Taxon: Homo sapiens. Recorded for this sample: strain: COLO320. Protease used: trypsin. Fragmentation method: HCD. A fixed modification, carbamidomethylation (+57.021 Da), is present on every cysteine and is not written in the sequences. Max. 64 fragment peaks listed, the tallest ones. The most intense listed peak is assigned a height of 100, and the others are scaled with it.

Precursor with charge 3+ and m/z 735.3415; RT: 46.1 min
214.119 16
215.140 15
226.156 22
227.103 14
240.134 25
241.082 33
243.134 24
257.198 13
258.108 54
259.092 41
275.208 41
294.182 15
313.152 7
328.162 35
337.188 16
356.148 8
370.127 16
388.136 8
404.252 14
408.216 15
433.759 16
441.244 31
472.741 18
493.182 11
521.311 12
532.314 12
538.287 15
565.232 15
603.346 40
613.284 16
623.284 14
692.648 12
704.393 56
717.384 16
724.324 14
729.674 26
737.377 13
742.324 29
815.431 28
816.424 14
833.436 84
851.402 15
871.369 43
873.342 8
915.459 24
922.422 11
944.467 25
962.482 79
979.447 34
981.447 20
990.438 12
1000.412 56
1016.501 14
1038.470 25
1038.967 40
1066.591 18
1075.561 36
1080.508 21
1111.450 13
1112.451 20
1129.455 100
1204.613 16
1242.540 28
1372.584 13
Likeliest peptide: KPEEEEEEELEETAQEKK
Confidence: near certain
Molecular formula: C91H146N22O41; Calculated monoisotopic mass: 2203.0016 Da; Matched intensity: 72%; Species: Homo sapiens; Observed mass: 2203.003 Da; Stretches of unproven order: none
Explained peaks:
214.119 16 ?
215.140 15 internal EL-CO
226.156 22 b2
227.103 14 internal PE
240.134 25 ?
241.082 33 internal EE-H2O
243.134 24 internal EL
257.198 13 y2-H2O
258.108 54 internal QE
259.092 41 internal EE
275.208 41 y2
294.182 15 ?
313.152 7 ?
328.162 35 ?
337.188 16 b3-H2O
356.148 8 internal PEE
370.127 16 internal EEE-H2O
388.136 8 internal EEE
404.252 14 y3
408.216 15 y7-H2O++
433.759 16 ?
441.244 31 ?
472.741 18 y8-H2O++
493.182 11 ?
521.311 12 ?
532.314 12 y4
538.287 15 y9++
565.232 15 b9++
603.346 40 y5
613.284 16 b5
623.284 14 ?
692.648 12 y17+++
704.393 56 y6
717.384 16 ?
724.324 14 ?
729.674 26 prec-NH3+++
737.377 13 ?
742.324 29 b6
815.431 28 y7-H2O
816.424 14 ?
833.436 84 y7
851.402 15 ?
871.369 43 b7
873.342 8 ?
915.459 24 ?
922.422 11 ?
944.467 25 y8-H2O
962.482 79 y8
979.447 34 ?
981.447 20 ?
990.438 12 ?
1000.412 56 b8
1016.501 14 ?
1038.470 25 y17++
1038.967 40 y17++ iso1
1066.591 18 ?
1075.561 36 y9
1080.508 21 ?
1111.450 13 b9-H2O
1112.451 20 ?
1129.455 100 b9
1204.613 16 y10
1242.540 28 b10
1372.584 13 ?